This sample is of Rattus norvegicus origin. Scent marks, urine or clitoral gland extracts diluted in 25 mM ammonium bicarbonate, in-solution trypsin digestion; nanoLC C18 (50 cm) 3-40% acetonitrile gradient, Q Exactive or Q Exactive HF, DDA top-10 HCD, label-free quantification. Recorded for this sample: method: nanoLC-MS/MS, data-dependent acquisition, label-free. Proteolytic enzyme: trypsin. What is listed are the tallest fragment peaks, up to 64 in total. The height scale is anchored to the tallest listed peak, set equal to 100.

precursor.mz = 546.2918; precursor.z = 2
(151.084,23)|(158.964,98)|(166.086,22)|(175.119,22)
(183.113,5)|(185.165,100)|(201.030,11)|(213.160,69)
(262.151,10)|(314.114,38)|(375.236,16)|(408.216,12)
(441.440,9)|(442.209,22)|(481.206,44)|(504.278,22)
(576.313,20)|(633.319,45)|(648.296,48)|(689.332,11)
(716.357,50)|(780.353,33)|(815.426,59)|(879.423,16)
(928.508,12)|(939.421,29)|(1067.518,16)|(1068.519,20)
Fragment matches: 175.119 = y1; 185.165 = a2; 213.160 = b2; 262.151 = y2; 375.236 = y3; 504.278 = y4; 633.319 = y5; 716.357 = y6-CH4SO; 780.353 = y6; 815.426 = y7-CH4SO; 879.423 = y7; 928.508 = y8-CH4SO
Likeliest peptide: VLVM[+15.9949]EEISR, probability 99%
Elemental formula: C46H82N12O16S; Matched intensity: 52%; Cleavages seen: 7 of 8; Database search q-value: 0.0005; Protein match: Isovaleryl-CoA dehydrogenase, mitochondrial (Ivd, P12007); Location: 110-118; Specificity: one end was not made by the enzyme; Residues the ladder does not order: V1-L2